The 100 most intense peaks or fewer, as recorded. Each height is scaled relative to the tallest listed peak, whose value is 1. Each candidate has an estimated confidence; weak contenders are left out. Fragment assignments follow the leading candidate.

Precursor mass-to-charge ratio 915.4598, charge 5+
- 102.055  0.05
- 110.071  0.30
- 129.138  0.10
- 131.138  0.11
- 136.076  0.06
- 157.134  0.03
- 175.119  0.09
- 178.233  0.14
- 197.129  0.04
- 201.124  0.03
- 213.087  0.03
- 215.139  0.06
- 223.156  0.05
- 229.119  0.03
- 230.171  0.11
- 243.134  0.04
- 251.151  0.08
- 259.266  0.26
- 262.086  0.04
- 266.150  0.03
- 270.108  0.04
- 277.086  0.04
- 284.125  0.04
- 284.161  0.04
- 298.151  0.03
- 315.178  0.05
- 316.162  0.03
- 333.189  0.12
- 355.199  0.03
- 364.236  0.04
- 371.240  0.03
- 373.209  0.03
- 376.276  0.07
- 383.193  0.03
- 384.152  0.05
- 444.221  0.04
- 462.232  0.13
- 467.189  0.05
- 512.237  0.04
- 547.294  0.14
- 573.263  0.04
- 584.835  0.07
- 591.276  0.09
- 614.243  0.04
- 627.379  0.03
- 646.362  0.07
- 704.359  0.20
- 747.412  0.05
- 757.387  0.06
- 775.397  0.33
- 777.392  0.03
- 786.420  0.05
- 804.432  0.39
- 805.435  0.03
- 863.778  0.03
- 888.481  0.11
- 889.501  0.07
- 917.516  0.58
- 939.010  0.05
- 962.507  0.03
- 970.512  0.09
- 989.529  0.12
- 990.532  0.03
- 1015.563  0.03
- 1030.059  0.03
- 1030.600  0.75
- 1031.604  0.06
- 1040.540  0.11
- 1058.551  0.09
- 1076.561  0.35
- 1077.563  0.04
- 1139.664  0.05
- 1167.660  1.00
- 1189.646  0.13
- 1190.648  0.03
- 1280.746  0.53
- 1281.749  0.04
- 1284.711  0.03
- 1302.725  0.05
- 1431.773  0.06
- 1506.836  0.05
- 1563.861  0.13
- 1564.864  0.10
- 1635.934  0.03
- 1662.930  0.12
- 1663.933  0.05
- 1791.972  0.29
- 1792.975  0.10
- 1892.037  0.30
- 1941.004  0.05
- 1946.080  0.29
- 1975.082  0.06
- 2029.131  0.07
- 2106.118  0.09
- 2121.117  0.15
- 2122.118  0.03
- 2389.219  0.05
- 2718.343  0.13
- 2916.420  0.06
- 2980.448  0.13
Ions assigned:
102.055: imm. E
110.071: imm. H
129.138: reporter
131.138: reporter
175.119: y1
197.129: internal TI-H2O
201.124: internal VT
215.139: internal TI
223.156: internal IH-CO
229.119: internal VE
230.171: tag ion
243.134: internal EL
251.151: internal IH
262.086: internal M(ox)N
270.108: internal PGD
277.086: internal EM(ox)
284.125: internal PEG
315.178: y3-H2O
316.162: y3-NH3
333.189: y3
364.236: internal IIH
373.209: internal STIA
383.193: internal PEGV
384.152: internal PGDN
444.221: y4-H2O
462.232: y4
512.237: internal PEGVE
547.294: b3
573.263: y5-H2O
591.276: y5
614.243: internal PGDNTE
646.362: b4
704.359: y6
747.412: b5
757.387: y7-H2O
775.397: y7
786.420: b6-H2O
804.432: b6
805.435: b6 isotope
888.481: y8
917.516: b7
989.529: y9
990.532: y9 isotope
1030.600: b8
1031.604: b8 isotope
1058.551: y10-H2O
1076.561: y10
1077.563: y10 isotope
1139.664: a9
1167.660: b9
1189.646: y11
1190.648: y11 isotope
1280.746: b10
1281.749: b10 isotope
1284.711: y12-H2O
1302.725: y12
1431.773: y13
1506.836: b12
1563.861: b13
1564.864: b13 isotope
1662.930: b14
1663.933: b14 isotope
1791.972: b15
1792.975: b15 isotope
2718.343: b24-CH4SO
Candidate peptides: {"(tmt)-TTDVTGIIHLPEGVEMVM(ox)PGDNTEM(ox)NVELISTIAIEEGTR": "35%", "(tmt)-TTDVTGIIHLPEGVEM(ox)VM(ox)PGDNTEMNVELISTIAIEEGTR": "30%", "(tmt)-TTDVTGIIHLPEGVEM(ox)VMPGDNTEM(ox)NVELISTIAIEEGTR": "30%"}
Positional isomers that this scan does not fully resolve.
Precursor neutral mass: 4572.263 Da

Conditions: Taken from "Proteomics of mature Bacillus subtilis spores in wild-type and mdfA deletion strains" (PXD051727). The sample originates from Bacillus subtilis PY79. Proteins were cut into peptides with trypsin. These spectra were measured on Orbitrap Fusion.